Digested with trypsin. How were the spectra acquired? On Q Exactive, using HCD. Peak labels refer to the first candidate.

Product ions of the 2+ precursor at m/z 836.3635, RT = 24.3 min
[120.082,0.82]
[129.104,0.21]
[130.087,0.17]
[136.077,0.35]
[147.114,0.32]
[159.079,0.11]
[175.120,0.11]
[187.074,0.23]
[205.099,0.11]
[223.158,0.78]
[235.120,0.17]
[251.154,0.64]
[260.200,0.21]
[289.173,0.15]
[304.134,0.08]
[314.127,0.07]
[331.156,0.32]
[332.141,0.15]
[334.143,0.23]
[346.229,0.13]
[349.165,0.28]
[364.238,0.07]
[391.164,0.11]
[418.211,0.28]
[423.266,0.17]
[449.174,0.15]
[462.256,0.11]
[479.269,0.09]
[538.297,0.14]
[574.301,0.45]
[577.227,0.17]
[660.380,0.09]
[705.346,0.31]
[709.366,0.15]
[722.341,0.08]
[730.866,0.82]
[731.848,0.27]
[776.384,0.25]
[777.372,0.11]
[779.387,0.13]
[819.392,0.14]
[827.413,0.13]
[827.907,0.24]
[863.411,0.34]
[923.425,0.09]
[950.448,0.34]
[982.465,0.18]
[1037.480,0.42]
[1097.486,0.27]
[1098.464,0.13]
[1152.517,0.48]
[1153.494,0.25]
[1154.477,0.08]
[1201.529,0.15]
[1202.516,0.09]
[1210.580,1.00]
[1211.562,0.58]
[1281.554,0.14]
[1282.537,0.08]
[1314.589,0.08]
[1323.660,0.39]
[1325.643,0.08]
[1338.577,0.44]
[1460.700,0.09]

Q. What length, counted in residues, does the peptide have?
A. Peptide length = 16 residues.

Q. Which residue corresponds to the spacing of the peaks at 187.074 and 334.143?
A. A residue mass of 147.068, that of phenylalanine (F), matches the observed gap of 147.069.

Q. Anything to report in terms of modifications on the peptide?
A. None.

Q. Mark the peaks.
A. 120.082 (immonium F) | 159.079 (a2) | 175.120 (y1) | 187.074 (b2) | 334.143 (b3) | 391.164 (b4) | 418.211 (y3) | 449.174 (internal FGED) | 574.301 (y5) | 705.346 (y6) | 776.384 (y7) | 863.411 (y8) | 950.448 (y9) | 1037.480 (y10) | 1152.517 (y11) | 1281.554 (y12) | 1338.577 (y13)

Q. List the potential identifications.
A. DAFGEDSSSAMGVENR [very high]

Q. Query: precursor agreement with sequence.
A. Error +16.9 ppm vs. calculated m/z 836.3494.

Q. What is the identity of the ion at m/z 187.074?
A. m/z 187.074 is b2: the first 2 residues (DA), charge 1+.

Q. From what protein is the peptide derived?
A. Nucleolar protein 58 (NOP58, Q9Y2X3), residues 373 to 388.

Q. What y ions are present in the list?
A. y1, y3, y5, y6, y7, y8, y9, y10, y11, y12 and y13.